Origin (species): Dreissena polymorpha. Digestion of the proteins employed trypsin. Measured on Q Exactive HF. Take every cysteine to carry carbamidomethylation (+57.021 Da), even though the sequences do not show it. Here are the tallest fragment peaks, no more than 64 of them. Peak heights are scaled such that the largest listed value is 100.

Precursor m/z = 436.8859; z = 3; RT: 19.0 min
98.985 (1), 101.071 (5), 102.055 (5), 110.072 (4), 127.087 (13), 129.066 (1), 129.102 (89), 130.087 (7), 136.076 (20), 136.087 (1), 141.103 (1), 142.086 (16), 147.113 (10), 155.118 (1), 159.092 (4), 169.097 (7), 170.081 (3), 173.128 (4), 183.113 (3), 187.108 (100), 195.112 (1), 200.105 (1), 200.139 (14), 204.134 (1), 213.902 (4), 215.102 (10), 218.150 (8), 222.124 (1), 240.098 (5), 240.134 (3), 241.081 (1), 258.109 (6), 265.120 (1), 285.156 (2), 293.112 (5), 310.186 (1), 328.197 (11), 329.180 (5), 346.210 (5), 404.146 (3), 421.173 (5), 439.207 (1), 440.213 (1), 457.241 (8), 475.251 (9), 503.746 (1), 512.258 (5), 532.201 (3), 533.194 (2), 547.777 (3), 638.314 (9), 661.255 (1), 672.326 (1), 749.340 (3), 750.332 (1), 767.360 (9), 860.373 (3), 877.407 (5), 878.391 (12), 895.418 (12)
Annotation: 187.108 (a2); 129.102 (y1-H2O); 136.076 (imm Y); 200.139 (y2-H2O); 878.391 (y7-NH3); 895.418 (y7); 328.197 (y3-H2O); 147.113 (y1); 215.102 (b2); 767.360 (y6); 475.251 (y4); 638.314 (y5); 457.241 (y4-H2O); 218.150 (y2); 130.087 (y1-NH3); 258.109 (QE internal); 102.055 (imm E); 101.071 (imm Q); 329.180 (y3-NH3); 512.258 (y8++); 293.112 (EY internal); 877.407 (y7-H2O); 240.098 (QE-H2O internal); 421.173 (QEY internal); 346.210 (y3); 547.777 (y9++); 749.340 (y6-H2O); 200.105 (QA internal); 265.120 (EY-CO internal); 750.332 (y6-NH3); 439.207 (y7-H2O++); 503.746 (y8-NH3++)
Best candidate: DVAKQEYEQAK
Confidence in the match: 0.99
PTMs: none
Elemental formula: C56H89N15O21
Calculated mass: 1307.6357 Da
Bonds covered: 9 of 10
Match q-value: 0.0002
Protein match: Uncharacterized protein (DPMN_117771, A0A9D4JPL9)
Position in protein: 95-105
Neutral mass: 1307.636 Da
Residues whose order the peaks leave open: D1-V2